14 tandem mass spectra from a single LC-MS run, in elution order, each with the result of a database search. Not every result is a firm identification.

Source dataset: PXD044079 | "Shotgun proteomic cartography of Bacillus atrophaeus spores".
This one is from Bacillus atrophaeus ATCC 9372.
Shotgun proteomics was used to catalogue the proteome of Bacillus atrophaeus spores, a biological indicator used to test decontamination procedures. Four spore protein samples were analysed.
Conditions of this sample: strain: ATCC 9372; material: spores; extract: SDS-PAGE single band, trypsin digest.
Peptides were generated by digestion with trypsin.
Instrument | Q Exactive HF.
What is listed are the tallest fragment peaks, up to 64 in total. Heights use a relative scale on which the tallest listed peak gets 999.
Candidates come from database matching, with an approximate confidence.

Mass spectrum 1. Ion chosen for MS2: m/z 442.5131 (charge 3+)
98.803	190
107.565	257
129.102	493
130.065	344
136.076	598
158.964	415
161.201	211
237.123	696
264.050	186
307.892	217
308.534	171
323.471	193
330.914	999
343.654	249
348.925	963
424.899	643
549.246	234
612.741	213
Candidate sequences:
1) TYDEMHC(+57.02)NQK (0.90)
Molecular formula: C53H80N16O20S2 | Calculated mass: 1324.5176 Da | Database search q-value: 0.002 | Measured neutral mass: 1324.517 Da
Labelled peaks: 129.102 y(1)-H2O, 136.076 Y immonium, 237.123 a(2), 343.654 y(5)++, 549.246 y(4), 612.741 y(9)++

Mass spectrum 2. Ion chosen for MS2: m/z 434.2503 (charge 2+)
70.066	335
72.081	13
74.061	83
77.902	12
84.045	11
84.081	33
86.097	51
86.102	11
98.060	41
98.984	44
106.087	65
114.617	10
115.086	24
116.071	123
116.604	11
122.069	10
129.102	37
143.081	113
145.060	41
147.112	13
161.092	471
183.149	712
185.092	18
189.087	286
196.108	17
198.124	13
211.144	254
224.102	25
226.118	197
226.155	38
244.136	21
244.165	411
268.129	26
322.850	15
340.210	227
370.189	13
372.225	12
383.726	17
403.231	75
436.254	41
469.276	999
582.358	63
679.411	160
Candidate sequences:
1) TSPIPQPK (0.99)
Molecular formula: C39H66N10O12 | Calculated mass: 866.4862 Da | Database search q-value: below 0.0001 | Measured neutral mass: 866.486 Da
Labelled peaks: 70.066 P immonium, 74.061 a(1), 84.045 Q-NH3 immonium, 84.081 K-NH3 immonium, 86.097 L/I immonium, 129.102 y(1)-H2O, 147.112 y(1), 161.092 a(2), 183.149 internal PI-CO, 185.092 internal SP, 189.087 b(2), 198.124 internal PQ-CO, 211.144 internal PI, 226.118 internal PQ, 226.155 y(2)-H2O, 244.165 y(2), 268.129 b(3)-H2O, 340.210 y(6)++, 372.225 y(3), 383.726 y(7)++, 436.254 internal PIPQ, 469.276 y(4), 582.358 y(5), 679.411 y(6)

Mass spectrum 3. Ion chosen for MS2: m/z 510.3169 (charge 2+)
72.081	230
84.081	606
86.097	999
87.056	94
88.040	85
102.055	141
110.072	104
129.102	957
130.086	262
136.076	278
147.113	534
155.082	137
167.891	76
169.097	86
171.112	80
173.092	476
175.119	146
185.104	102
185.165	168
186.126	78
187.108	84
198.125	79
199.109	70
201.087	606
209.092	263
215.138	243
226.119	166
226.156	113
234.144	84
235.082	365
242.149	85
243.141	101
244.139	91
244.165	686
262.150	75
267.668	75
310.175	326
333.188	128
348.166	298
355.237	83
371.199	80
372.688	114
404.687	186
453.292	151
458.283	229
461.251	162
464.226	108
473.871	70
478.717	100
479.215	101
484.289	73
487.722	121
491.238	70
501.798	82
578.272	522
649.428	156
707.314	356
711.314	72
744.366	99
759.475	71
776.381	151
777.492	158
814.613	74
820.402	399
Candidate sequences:
1) NKQLLIYK (0.99)
Molecular formula: C48H82N12O12 | Calculated mass: 1018.6175 Da | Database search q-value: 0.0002 | Measured neutral mass: 1018.619 Da
Labelled peaks: 84.081 K-NH3 immonium, 86.097 L/I immonium, 87.056 a(1), 129.102 y(1)-H2O, 130.086 y(1)-NH3, 136.076 Y immonium, 147.113 y(1), 226.119 b(2)-NH3, 243.141 b(2), 310.175 y(2), 371.199 b(3), 453.292 y(7)++, 484.289 b(4), 501.798 parent-NH3++, 649.428 y(5), 777.492 y(6)

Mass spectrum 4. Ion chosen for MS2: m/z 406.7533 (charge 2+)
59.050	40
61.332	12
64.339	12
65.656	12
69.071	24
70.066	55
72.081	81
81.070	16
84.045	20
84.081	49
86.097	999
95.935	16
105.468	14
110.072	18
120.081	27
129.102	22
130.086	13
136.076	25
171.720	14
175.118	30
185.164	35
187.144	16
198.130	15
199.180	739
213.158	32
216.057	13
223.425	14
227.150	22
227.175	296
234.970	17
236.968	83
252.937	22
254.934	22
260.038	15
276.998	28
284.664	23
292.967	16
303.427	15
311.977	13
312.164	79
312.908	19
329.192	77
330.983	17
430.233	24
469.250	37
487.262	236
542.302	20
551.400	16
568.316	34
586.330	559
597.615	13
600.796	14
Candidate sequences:
1) IKELGPR (0.45)
Measured neutral mass: 811.492 Da
Labelled peaks: 70.066 P immonium, 84.045 E-H2O immonium, 84.081 K-NH3 immonium, 86.097 L/I immonium, 175.118 y(1), 312.164 y(3)-NH3, 329.192 y(3)

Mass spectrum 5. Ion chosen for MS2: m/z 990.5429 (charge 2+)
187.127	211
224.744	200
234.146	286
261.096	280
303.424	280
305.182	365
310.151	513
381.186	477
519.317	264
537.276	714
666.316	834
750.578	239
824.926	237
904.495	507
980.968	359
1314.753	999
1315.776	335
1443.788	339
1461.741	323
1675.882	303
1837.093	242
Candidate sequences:
1) TAHAGVEPEKGISAITIASK (0.90)
Molecular formula: C86H146N24O29 | Calculated mass: 1979.0688 Da | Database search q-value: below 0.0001 | Measured neutral mass: 1979.071 Da
Labelled peaks: 234.146 y(2), 305.182 y(3), 310.151 b(3), 381.186 b(4), 519.317 y(5), 537.276 b(6), 666.316 b(7), 904.495 y(18)++, 1314.753 y(13), 1443.788 y(14), 1461.741 b(15), 1675.882 b(17)

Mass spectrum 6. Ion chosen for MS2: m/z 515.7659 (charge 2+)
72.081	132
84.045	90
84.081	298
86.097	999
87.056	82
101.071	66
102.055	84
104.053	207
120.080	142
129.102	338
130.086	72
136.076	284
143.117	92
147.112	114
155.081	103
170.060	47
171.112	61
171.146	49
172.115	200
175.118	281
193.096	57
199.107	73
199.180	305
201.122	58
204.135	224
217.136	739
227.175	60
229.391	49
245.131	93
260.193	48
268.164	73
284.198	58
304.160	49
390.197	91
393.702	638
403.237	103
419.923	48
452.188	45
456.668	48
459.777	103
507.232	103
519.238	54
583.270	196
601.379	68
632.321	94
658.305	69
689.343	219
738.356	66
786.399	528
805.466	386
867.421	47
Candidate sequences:
1) MLPGLEADGK (0.99)
Molecular formula: C44H75N11O15S | Calculated mass: 1029.5165 Da | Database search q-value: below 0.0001 | Measured neutral mass: 1029.517 Da
Labelled peaks: 84.045 E-H2O immonium, 84.081 K-NH3 immonium, 86.097 L/I immonium, 102.055 E immonium, 104.053 M immonium, 129.102 y(1)-H2O, 130.086 y(1)-NH3, 143.117 internal GL-CO, 147.112 y(1), 155.081 internal PG, 171.112 internal GL, 204.135 y(2), 217.136 a(2), 245.131 b(2), 268.164 internal LPG, 390.197 y(4), 393.702 y(8)++, 519.238 y(5), 583.270 internal PGLEAD, 632.321 y(6), 689.343 y(7), 786.399 y(8)

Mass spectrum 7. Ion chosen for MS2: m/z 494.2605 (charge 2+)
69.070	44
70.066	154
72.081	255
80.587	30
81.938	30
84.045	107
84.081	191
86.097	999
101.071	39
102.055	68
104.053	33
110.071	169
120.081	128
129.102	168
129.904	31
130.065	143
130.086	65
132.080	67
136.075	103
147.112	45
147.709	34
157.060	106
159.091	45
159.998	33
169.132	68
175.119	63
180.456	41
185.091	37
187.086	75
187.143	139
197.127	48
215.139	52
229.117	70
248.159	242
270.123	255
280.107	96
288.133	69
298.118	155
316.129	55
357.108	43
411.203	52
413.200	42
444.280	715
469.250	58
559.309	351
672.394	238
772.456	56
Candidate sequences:
1) EWIDPVTK (0.99)
Molecular formula: C46H70N10O14 | Calculated mass: 986.5073 Da | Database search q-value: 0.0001 | Measured neutral mass: 986.506 Da
Labelled peaks: 70.066 P immonium, 72.081 V immonium, 84.045 E-H2O immonium, 84.081 K-NH3 immonium, 86.097 L/I immonium, 102.055 a(1), 129.102 y(1)-H2O, 130.086 y(1)-NH3, 147.112 y(1), 159.091 W immonium, 169.132 internal PV-CO, 197.127 internal PV, 229.117 internal ID, 248.159 y(2), 288.133 a(2), 298.118 b(2)-H2O, 316.129 b(2), 411.203 b(3)-H2O, 413.200 internal DPVT, 444.280 y(4), 559.309 y(5), 672.394 y(6)

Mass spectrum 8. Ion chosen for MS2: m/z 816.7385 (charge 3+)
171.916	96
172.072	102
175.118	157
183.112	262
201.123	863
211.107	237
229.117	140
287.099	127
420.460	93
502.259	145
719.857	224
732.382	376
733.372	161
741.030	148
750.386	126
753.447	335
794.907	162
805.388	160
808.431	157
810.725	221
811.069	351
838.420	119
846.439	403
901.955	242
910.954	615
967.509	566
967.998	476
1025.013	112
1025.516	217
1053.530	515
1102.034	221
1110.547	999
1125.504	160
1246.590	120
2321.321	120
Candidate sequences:
1) EVNGDIELDNSREFLRGEVEK (0.90)
Molecular formula: C103H166N30O39 | Calculated mass: 2447.1928 Da | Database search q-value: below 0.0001 | Measured neutral mass: 2447.194 Da
Labelled peaks: 172.072 internal NG, 201.123 a(2), 211.107 b(2)-H2O, 229.117 b(2), 287.099 internal NGD, 732.382 y(12)++, 810.725 parent-H2O+++, 811.069 parent-NH3+++, 846.439 y(14)++, 901.955 y(15)-H2O++, 910.954 y(15)++, 967.509 y(16)++, 1025.013 y(17)++, 1025.516 y(17)++ M+1, 1053.530 y(18)++, 1102.034 y(19)-NH3++, 1110.547 y(19)++

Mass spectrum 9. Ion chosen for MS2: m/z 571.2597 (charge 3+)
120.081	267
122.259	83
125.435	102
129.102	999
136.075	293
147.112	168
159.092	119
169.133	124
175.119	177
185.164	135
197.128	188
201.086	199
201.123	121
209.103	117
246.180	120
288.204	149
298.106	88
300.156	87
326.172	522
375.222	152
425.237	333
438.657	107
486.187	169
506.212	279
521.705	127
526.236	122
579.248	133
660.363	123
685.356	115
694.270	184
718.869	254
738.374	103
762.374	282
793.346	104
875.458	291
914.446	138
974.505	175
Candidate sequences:
1) HAPSADDVSM(+15.99)YDFLK (0.90)
Molecular formula: C75H110N18O26S | Calculated mass: 1710.7559 Da | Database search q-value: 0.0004 | Measured neutral mass: 1710.757 Da
Labelled peaks: 120.081 F immonium, 129.102 y(1)-H2O, 136.075 Y immonium, 147.112 y(1), 209.103 b(2), 579.248 b(6), 685.356 y(5), 694.270 b(7), 793.346 b(8)

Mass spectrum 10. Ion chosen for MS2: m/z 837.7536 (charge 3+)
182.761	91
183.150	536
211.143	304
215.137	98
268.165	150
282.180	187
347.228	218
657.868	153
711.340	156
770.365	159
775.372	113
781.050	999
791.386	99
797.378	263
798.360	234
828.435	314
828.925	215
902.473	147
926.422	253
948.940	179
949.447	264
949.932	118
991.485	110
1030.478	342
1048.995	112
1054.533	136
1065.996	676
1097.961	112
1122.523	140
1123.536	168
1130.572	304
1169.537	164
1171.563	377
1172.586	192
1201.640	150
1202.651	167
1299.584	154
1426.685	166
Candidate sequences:
1) GLPLAYNKDLQEDKEGMFDTVK (0.90)
Molecular formula: C111H175N27O37S | Calculated mass: 2510.2363 Da | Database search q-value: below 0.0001 | Measured neutral mass: 2510.239 Da
Labelled peaks: 268.165 b(3), 282.180 internal PLA, 347.228 y(3), 770.365 y(13)++, 781.050 y(20)+++, 797.378 y(7), 926.422 y(8), 948.940 y(16)++, 949.447 y(16)++ M+1, 1030.478 y(17)++, 1054.533 y(9), 1065.996 y(18)++, 1122.523 y(19)++, 1169.537 y(10)

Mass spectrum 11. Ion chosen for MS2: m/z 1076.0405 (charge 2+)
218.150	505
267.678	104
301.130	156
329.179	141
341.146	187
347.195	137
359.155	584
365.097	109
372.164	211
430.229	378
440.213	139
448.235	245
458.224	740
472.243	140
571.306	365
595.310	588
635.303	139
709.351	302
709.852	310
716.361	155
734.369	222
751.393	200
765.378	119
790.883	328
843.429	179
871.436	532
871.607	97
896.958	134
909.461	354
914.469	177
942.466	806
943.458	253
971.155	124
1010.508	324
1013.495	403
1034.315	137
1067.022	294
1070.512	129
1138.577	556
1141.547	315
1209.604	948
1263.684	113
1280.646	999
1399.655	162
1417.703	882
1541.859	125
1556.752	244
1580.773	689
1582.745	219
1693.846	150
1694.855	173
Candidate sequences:
1) SGVDVIYHAAGATGTGVFTEAK (0.99)
Molecular formula: C95H147N25O32 | Calculated mass: 2150.0644 Da | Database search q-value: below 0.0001 | Measured neutral mass: 2150.066 Da
Labelled peaks: 218.150 y(2), 301.130 internal YH, 329.179 y(3)-H2O, 341.146 b(4)-H2O, 347.195 y(3), 359.155 b(4), 372.164 internal YHA, 430.229 y(4)-H2O, 440.213 b(5)-H2O, 448.235 y(4), 458.224 b(5), 571.306 b(6), 595.310 y(5), 709.351 y(15)++, 709.852 y(15)++ M+1, 716.361 b(7)-H2O, 734.369 b(7), 751.393 y(7), 790.883 y(16)++, 843.429 b(18)-H2O++, 871.436 b(8), 896.958 y(18)++, 909.461 y(9), 914.469 a(9), 942.466 b(9), 1010.508 y(10), 1013.495 b(10), 1067.022 parent-H2O++, 1070.512 b(11), 1138.577 y(12), 1141.547 b(12), 1209.604 y(13), 1280.646 y(14), 1417.703 y(15), 1556.752 b(17), 1580.773 y(16), 1693.846 y(17), 1694.855 y(17) M+1

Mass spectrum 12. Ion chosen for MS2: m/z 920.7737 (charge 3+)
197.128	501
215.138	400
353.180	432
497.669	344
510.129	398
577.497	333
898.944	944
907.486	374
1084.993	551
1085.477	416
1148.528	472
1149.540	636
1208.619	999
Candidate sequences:
1) LTFTEDEQPMVAHIWGDKPENFR (0.60)
Measured neutral mass: 2759.299 Da
Labelled peaks: 197.128 b(2)-H2O, 215.138 b(2), 898.944 y(15)++, 1084.993 y(18)++, 1148.528 y(9), 1149.540 y(19)++

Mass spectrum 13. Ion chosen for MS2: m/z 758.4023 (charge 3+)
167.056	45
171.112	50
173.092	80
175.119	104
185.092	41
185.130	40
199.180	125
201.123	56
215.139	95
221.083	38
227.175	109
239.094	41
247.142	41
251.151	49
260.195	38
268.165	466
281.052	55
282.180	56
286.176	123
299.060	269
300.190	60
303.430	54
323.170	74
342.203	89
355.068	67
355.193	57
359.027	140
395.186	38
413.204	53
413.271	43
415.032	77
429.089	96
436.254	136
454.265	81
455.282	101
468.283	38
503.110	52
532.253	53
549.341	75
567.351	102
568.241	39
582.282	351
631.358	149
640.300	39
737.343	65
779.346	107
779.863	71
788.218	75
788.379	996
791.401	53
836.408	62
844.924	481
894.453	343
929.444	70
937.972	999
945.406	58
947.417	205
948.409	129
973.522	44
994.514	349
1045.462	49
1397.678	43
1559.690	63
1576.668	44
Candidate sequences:
1) ATIISVIPSIDTGVC(+57.02)DAQTRR (0.90)
Molecular formula: C95H165N29O33S | Calculated mass: 2272.1845 Da | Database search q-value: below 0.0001 | Measured neutral mass: 2272.185 Da
Labelled peaks: 173.092 b(2), 175.119 y(1), 185.092 internal PS, 199.180 internal II-CO, 201.123 internal IS, 215.139 internal TI, 227.175 internal II, 268.165 b(3)-H2O, 282.180 internal ISV-H2O, 286.176 b(3), 300.190 internal ISV, 413.204 internal PSID, 468.283 b(5)-H2O, 567.351 b(6)-H2O, 582.282 y(10)++, 631.358 y(5), 779.863 y(14)-NH3++, 788.379 y(14)++, 836.408 y(15)-NH3++, 844.924 y(15)++, 894.453 y(16)++, 937.972 y(17)++, 994.514 y(18)++

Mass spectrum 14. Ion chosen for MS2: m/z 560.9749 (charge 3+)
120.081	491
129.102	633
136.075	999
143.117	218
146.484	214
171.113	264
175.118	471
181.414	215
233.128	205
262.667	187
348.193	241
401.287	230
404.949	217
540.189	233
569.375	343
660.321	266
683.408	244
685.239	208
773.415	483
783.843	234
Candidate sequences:
1) VAYLYQPYNPAILR (0.90)
Molecular formula: C81H121N19O20 | Calculated mass: 1679.9035 Da | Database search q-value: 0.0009 | Measured neutral mass: 1679.903 Da
Labelled peaks: 136.075 Y immonium, 143.117 a(2), 171.113 b(2), 175.118 y(1), 348.193 internal AYL, 401.287 y(3), 569.375 y(5)